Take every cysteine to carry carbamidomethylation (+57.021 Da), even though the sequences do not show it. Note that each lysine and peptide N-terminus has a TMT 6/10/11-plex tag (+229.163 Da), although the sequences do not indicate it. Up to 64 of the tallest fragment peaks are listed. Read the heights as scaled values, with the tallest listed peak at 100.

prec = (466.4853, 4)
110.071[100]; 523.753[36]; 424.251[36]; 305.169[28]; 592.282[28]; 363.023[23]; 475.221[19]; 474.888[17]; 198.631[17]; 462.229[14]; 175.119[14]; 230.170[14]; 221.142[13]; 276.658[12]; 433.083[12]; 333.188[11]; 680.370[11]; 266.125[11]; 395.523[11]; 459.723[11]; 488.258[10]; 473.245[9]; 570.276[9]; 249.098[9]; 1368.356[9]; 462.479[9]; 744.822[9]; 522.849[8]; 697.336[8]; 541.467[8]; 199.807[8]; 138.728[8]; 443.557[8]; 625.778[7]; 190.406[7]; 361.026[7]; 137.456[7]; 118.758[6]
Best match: GHQGAHQEQGRDSAR (0.99)
Modifications: only the fixed ones
Precursor error: +1.4 ppm
Intensity explained: 59%
Cleavages seen: 8 of 14
Measured neutral mass: 1861.912 Da
Order not shown by the fragments: G1-H2, E8-D12, S13-A14
Peak assignments:
110.071,imm. H
175.119,y1
230.170,whole tag
266.125,internal-HQ
276.658,b3 2+
305.169,b4 2+
333.188,y3
424.251,b2
459.723,y8 2+
462.229,precursor-NH3 4+
462.479,precursor-NH3 4+ isotope
473.245,b7 2+
523.753,y9 2+
592.282,y10 2+
680.370,b5

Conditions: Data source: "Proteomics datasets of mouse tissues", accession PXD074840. The sample was sourced from Mus musculus. Experimental condition: strain: C57BL/6N; sex: male and female mixed in TMT set. Enzymatic digestion was performed using trypsin. Measured on Orbitrap Exploris 240 (HCD).